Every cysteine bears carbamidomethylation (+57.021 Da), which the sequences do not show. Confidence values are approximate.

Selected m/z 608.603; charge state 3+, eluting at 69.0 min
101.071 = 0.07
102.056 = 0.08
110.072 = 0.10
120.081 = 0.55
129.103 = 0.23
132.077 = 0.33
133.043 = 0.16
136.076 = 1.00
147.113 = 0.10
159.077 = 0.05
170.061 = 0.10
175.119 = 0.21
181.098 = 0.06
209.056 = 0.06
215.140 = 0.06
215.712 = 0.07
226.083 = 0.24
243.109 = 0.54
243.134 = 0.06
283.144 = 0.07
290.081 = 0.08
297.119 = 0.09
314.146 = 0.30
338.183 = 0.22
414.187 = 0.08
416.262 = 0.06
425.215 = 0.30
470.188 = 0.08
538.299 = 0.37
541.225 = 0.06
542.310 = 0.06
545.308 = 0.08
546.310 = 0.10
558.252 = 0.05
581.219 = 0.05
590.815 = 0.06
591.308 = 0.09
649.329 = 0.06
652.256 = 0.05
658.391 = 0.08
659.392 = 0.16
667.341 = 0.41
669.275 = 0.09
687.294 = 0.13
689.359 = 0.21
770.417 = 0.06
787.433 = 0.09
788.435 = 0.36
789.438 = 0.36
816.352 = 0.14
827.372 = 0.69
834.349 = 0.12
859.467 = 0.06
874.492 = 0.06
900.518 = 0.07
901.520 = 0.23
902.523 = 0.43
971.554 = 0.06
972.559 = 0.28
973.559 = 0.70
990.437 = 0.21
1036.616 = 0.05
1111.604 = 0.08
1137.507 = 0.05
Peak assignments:
101.071	imm. Q
102.056	a1
120.081	imm. F
133.043	imm. C(cam)
136.076	imm. Y
175.119	y1
215.140	int(EL-CO)
243.134	int(EL)
290.081	int(CE)
338.183	y2
414.187	y6^2+
425.215	y3
470.188	b4-H2O
538.299	y4
541.225	b5-H2O
649.329	y5-H2O
667.341	y5
687.294	b6
816.352	b7-H2O
827.372	y6
990.437	y7
1137.507	y8
Putative peptide: EDKDAQFYCELSYR
P(correct): 99%
Modified residues: only the fixed ones
Calculated mass: 1822.7832 Da
Explained intensity: 44%
Protein match: Cell surface glycoprotein MUC18 (Mcam, Q8R2Y2)
Probably co-isolated: NQALELEQLR (2+), giving b2 243.109, b3 314.146, y3 416.262, y4 545.308, y5 658.391, y6 787.433, y7 900.518, y8 971.554

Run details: Organism: Mus musculus. Conditions of this sample: genotype: wild type; health: healthy. Proteins were subjected to digestion with trypsin. The spectra come from Q Exactive HF-X, and fragmentation was by HCD.